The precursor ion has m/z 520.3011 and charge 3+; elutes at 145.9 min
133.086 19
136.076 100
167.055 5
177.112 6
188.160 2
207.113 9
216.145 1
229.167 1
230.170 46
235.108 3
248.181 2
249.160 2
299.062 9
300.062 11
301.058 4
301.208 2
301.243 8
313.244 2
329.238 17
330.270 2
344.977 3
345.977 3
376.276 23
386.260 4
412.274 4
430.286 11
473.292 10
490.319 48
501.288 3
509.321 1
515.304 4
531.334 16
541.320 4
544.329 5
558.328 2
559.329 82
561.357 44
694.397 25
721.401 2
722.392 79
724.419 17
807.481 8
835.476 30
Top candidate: (tmt)-VTEYLYANK(tmt)
Probability: 99%
Modifications: a TMT 6/10/11-plex tag on the N-terminus and a TMT 6/10/11-plex tag on K9; Precursor error: +0.4 ppm; Explained intensity: 86%; Backbone bonds with an ion: 8 of 8; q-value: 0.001; Source protein: NAD-dependent malic enzyme, mitochondrial (ME2, P23368); Protein positions: 530-538; Order not shown by the fragments: none
Interpreted peaks:
136.08 → immonium Y
207.11 → internal YA-28
230.17 → tag ion
235.11 → internal YA
301.24 → a1
329.24 → b1
376.28 → y1
412.27 → b2-18
430.29 → b2
473.29 → y2-17
490.32 → y2
531.33 → a3
541.32 → b3-18
544.33 → y3-17
559.33 → b3
561.36 → y3
694.40 → a4
722.39 → b4
724.42 → y4
807.48 → a5
835.48 → b5

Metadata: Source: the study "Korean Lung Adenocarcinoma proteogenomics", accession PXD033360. The sample derives from Homo sapiens. Sample details: material: lung tissue; clinical group: never-smoker lung adenocarcinoma without EGFR or ALK alteration; extract: tryptic peptides, high-pH reversed-phase fraction, global proteome; fraction: 11. The enzyme used for digestion was trypsin. MS2 spectra: HCD, acquired on Q Exactive.